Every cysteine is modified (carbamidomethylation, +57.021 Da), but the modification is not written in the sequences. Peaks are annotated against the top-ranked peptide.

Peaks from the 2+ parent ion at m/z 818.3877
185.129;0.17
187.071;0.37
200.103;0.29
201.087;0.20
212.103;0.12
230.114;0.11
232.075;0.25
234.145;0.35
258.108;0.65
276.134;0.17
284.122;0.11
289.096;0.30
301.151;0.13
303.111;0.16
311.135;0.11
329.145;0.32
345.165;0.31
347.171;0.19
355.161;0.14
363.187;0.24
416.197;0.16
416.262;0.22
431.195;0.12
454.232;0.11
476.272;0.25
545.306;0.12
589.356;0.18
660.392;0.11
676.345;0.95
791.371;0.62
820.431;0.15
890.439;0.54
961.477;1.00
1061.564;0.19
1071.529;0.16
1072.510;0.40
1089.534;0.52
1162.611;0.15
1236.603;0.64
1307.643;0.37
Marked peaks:
416.262: y3+ +QLR
545.306: y4+ +E
676.345: y5+ +M
791.371: y6+ +D
890.439: y7+ +V
961.477: y8+ +A
1089.534: y9+ +Q
1236.603: y10+ +F
1307.643: y11+ +A
200.103: b3+ +AAG
329.145: b4+ +E
1071.529: y9-H2O+
1072.510: y9-NH3+
311.135: b4-H2O+
301.151: a4+
187.071: int(GE)
201.087: int(EA)
230.114: int(EQ-CO)
258.108: int(EQ)
276.134: int(FQ)
347.171: int(AFQ)
Match: AAGEAFQAVDMEQLR
Certainty: high, 90%
Chemical formula: C69H110N20O24S | Calculated mass: 1634.7723 Da | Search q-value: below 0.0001 | Protein match: Cilia- and flagella-associated protein 263 (LMXM_14_0820, E9APS7) | Position in protein: 332-346 | Precursor neutral mass: 1634.761 Da | Residues whose order the peaks leave open: A1-G3, Q13-R15
Further peaks fit a co-eluting peptide: IACQTGLACALIESK [z=2] - b2+ 185.129, y2+ 234.145, y3+ 363.187, y4+ 476.272, y5+ 589.356, y6+ 660.392, y10+ 1061.564, y11+ 1162.611

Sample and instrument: The sample material stems from Leishmania mexicana MHOM/GT/2001/U1103. The sample: strain: MHOM/GT/2001/U1103 Cas9 T7; material: flagellar skeletons (axonemes) of promastigotes; genotype: parental (Cas9 T7); extract: detergent- and salt-insoluble flagellar skeleton fraction. The proteins underwent trypsin digestion. Which instrument and fragmentation? Q Exactive and HCD.